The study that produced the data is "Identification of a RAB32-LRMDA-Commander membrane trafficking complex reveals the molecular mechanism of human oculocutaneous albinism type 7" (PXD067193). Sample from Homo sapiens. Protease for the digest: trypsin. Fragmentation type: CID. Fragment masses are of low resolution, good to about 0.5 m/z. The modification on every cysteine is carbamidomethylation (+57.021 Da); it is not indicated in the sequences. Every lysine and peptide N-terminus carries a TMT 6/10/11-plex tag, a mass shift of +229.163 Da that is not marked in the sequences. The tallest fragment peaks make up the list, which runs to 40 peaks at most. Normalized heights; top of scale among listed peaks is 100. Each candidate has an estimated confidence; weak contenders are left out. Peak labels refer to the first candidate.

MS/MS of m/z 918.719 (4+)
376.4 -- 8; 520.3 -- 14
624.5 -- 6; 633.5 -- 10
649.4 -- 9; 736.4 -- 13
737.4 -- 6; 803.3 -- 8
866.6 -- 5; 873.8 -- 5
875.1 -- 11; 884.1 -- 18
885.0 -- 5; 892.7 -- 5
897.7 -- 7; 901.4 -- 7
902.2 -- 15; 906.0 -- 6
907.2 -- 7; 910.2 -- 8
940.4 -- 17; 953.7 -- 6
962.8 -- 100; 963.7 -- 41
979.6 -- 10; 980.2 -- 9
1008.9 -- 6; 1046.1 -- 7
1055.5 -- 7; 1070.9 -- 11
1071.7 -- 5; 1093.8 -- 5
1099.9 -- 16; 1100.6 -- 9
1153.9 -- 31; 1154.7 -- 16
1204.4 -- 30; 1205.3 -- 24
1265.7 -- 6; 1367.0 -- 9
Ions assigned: y(1) 376.4 | y(3) 520.3 | y(4) 649.4 | y(5) 736.4 | y(7) 940.4 | y(8) 1055.5 | y(10) 1265.7 | y(10)++ 633.5 | y(15)++ 875.1 | b(12)++ 962.8 | b(16)++ 1153.9 | b(17)++ 1204.4 | b(20)++ 1367.0 | y(5) isotope 737.4
Possible identities:
  YESSLYSQEYSKPADVTPLN(+0.98)GFSEGSK (85%)
PTMs: deamidation on N20 | Calculated mass: 3670.8499 Da | Matched intensity: 50% | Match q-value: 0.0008 | Residues the ladder does not order: Y1-K12, P13-V16, P18-L19, G21-F22, G25-S26